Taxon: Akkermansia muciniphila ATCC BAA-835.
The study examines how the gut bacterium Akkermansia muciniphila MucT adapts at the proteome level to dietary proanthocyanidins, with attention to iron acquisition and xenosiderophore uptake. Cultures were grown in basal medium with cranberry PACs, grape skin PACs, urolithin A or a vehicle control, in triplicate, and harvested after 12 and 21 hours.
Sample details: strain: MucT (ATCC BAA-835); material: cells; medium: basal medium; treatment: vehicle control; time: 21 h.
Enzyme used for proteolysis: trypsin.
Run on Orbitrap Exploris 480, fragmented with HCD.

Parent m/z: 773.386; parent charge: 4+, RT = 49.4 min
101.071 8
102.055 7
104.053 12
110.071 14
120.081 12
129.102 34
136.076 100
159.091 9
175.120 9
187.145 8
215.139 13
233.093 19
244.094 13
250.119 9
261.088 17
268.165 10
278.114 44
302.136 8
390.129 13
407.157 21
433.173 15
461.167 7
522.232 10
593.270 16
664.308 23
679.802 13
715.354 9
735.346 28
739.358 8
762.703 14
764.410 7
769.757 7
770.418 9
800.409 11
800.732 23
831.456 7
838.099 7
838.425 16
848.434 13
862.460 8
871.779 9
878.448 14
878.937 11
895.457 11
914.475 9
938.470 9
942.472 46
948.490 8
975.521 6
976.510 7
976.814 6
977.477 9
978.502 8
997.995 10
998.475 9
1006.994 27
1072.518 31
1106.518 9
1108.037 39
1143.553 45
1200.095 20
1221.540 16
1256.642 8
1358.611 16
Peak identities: {"102.06": "immonium E", "104.05": "immonium M", "110.07": "immonium H", "136.08": "immonium Y", "175.12": "y1", "187.15": "int. TL-28", "215.14": "int. TL", "244.09": "int. NE", "250.12": "a2", "261.09": "b2-17", "278.11": "b2", "302.14": "int. EAT", "390.13": "b3-17", "407.16": "b3", "461.17": "b4-17", "522.23": "y4", "593.27": "y5", "664.31": "y6", "679.80": "y12(2+)", "715.35": "y20(3+)", "735.35": "y7", "762.70": "y22(3+)", "800.41": "y23(3+)", "838.10": "y24(3+)", "848.43": "y8", "871.78": "y25(3+)", "878.45": "y16(2+)", "895.46": "y26(3+)", "938.47": "y27(3+)", "942.47": "y18(2+)", "977.48": "y9", "998.00": "y19-18(2+)", "998.48": "y19-17(2+)", "1006.99": "y19(2+)", "1072.52": "y20(2+)", "1106.52": "y10", "1108.04": "y21(2+)", "1143.55": "y22(2+)", "1200.10": "y23(2+)", "1221.54": "y11", "1256.64": "y24(2+)", "1358.61": "y12"}
Suggested sequence: YNEATLLAAMEGAGKLVHDEELAAAMSER, probability 90%
Modifications: none
Share of listed intensity explained: 76%
Protein: DNA topoisomerase (Amuc_0898, B2UQJ6)
Organism: Akkermansia muciniphila
Precursor neutral mass: 3089.515 Da
Order not fixed by the main ion series: Y1-N2, G12-A13, G14-V17, M26-E28